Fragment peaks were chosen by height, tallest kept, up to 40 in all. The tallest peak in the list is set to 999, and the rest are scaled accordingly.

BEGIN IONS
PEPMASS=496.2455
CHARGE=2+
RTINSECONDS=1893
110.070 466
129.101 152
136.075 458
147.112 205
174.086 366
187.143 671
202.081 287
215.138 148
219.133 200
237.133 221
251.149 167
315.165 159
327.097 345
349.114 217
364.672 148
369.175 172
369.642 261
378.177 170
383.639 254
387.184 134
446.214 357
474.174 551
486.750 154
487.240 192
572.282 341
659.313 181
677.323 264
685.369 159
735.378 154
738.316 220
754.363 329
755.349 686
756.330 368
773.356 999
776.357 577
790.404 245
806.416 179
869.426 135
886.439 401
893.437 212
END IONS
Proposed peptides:
1) NSIYHSAIS: fairly high, 95%
Formula: C43H66N12O15 | Mass error: -0.6 ppm | Explained intensity: 47% | Cleavages seen: 4 of 8 | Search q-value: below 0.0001 | Residues whose order the peaks leave open: N1-S2, Y4-A7
Assignments: imm(H) (110.07), imm(Y) (136.08), a2 (174.09), b2 (202.08), y2 (219.13), b3 (315.17), b7-H2O++ (378.18), b7++ (387.18), precursor-H2O++ (487.24), y6-H2O (659.31), y6 (677.32), b7-H2O (755.35), b7-NH3 (756.33), b7 (773.36), y7 (790.40), b8 (886.44)

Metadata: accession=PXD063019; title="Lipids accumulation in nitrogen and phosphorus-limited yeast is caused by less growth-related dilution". Organisms in this study: Yarrowia lipolytica and Rhodotorula toruloides. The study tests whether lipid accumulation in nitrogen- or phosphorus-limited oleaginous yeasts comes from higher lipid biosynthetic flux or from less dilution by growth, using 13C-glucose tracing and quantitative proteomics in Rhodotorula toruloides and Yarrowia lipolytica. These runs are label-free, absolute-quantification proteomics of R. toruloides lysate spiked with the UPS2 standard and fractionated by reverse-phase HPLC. Sample conditions: strain: IFO0880; material: cells; method: label-free data-dependent acquisition, Orbitrap Fusion Lumos. The sample was digested using trypsin. The experiment used HCD for fragmentation.